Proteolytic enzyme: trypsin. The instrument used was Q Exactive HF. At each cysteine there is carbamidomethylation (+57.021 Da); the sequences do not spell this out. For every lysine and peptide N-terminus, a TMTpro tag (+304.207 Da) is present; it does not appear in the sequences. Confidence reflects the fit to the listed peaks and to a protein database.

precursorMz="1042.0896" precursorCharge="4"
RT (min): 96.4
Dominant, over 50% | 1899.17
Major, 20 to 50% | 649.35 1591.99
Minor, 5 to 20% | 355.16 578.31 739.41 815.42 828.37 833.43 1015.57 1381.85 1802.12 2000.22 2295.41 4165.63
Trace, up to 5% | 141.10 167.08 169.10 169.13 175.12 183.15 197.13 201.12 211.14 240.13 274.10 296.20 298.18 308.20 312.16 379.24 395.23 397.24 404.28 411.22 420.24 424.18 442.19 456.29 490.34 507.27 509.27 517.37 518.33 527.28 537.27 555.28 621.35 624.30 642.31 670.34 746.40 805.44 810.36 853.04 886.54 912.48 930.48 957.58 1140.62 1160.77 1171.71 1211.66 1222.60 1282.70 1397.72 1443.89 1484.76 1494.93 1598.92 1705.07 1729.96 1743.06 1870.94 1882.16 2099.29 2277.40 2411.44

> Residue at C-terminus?
R, arginine.

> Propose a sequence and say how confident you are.
DSAAPSPIPAADSLSADPVVTPPLPLPLKPGEPALR [0.99]

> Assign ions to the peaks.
[(141.10, "int(AP-CO)"), (169.10, "int(AP)"), (169.13, "int(PV-CO)"), (175.12, "y1"), (183.15, "int(PI-CO)"), (197.13, "int(PV)"), (201.12, "int(SL)"), (211.14, "int(PI)"), (240.13, "int(AAP)"), (274.10, "int(ADS)"), (296.20, "int(PVV)"), (298.18, "int(SPI)"), (308.20, "int(PIP)"), (312.16, "int(DPV)"), (355.16, "int(PAAD)"), (379.24, "int(PIPA)"), (395.23, "int(PSPI)"), (397.24, "int(PVVT)"), (411.22, "int(DPVV)"), (420.24, "b1"), (442.19, "int(PAADS)"), (456.29, "y4"), (507.27, "b2"), (518.33, "int(PPLPL)"), (555.28, "int(PAADSL)"), (578.31, "b3"), (621.35, "a4"), (649.35, "b4"), (739.41, "y7"), (746.40, "b5"), (805.44, "a6"), (815.42, "b6-H2O"), (833.43, "b6"), (853.04, "y13²⁺"), (912.48, "b7-H2O"), (930.48, "b7"), (1140.62, "b9"), (1171.71, "y8"), (1211.66, "b10"), (1282.70, "b11"), (1381.85, "y10"), (1397.72, "b12"), (1484.76, "b13"), (1494.93, "y11"), (1591.99, "y12"), (1705.07, "y13"), (1802.12, "y14"), (1870.94, "b17"), (1882.16, "y15-NH3"), (1899.17, "y15"), (2000.22, "y16"), (2099.29, "y17"), (2277.40, "y19-H2O"), (2295.41, "y19")]

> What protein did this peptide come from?
peptidylprolyl isomerase (Fkbp15, A0A8I6A7U0), residues 306 to 341.

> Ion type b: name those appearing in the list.
b1, b2, b3, b4, b5, b6, b7, b9, b10, b11, b12, b13 and b17.